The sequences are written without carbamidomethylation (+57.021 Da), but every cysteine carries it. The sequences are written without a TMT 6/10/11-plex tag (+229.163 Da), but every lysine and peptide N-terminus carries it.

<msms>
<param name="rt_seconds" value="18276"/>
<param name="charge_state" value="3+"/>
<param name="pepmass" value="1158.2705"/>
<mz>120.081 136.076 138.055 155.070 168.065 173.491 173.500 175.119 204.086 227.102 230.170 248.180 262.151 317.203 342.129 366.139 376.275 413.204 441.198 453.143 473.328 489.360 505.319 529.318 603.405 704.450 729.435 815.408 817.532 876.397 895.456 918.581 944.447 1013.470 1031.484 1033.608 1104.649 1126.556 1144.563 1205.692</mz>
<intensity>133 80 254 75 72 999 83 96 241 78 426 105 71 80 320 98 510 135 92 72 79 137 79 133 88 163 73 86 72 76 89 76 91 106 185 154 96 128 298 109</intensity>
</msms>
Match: EAVGNDESLPEDVLNLDDLTADTLTNLK, very high, 99%
Formula: C143[13C]8H248N34[15N]2O56
Theoretical neutral mass: 3471.7874 Da
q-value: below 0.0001
Observed mass: 3471.790 Da
Explained peaks: {"230.170": "tag ion", "342.129": "internal PED", "376.275": "y1", "441.198": "internal PEDV", "489.360": "y2", "529.318": "b3", "603.405": "y3", "704.450": "y4", "815.408": "b6", "817.532": "y5", "918.581": "y6", "944.447": "b7", "1013.470": "b8-H2O", "1031.484": "b8", "1033.608": "y7", "1104.649": "y8", "1126.556": "b9-H2O", "1144.563": "b9", "1205.692": "y9"}

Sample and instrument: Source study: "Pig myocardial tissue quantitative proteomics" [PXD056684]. The sample was prepared from Sus scrofa domesticus. Sample details: strain: Large White; material: myocardial tissue. The proteins were cleaved with trypsin. Acquisition details: instrument Orbitrap Fusion, fragmentation HCD.